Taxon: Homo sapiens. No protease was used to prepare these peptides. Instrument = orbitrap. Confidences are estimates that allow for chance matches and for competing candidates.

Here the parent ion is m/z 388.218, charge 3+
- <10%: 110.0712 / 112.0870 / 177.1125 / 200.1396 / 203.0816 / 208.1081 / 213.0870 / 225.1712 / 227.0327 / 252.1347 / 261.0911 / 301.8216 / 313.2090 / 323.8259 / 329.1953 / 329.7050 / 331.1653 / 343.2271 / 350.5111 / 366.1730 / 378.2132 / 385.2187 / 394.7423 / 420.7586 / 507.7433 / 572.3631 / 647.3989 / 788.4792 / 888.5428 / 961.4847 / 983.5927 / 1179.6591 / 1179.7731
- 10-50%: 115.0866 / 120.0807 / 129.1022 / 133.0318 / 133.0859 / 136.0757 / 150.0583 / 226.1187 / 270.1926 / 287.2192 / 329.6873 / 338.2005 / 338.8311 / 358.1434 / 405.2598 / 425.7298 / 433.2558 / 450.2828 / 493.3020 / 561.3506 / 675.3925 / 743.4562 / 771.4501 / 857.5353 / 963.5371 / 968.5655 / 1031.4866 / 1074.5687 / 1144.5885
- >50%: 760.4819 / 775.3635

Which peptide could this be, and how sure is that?
RLYKNIPQM
Chance of being right: 99%

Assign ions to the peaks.
imm. R-NH3 at 112.0870; imm. Y at 136.0757; y_1 at 150.0583; y_2-NH3 at 261.0911; b_2 at 270.1926; b_5-H2O^2 at 329.1953; b_5-NH3^2 at 329.6873; b_5^2 at 338.2005; y_3-NH3 at 358.1434; b_6^2 at 394.7423; a_3 at 405.2598; b_3 at 433.2558; b_4 at 561.3506; a_5 at 647.3989; b_5 at 675.3925; a_6 at 760.4819; b_6-NH3 at 771.4501; b_6 at 788.4792

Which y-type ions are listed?
y1.

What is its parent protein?
PITH domain-containing protein 1 (PITHD1, Q9GZP4), residues 106 to 114.

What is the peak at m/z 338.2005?
m/z 338.2005 = b_5^2; the first 5 residues (RLYKN), charge 2+.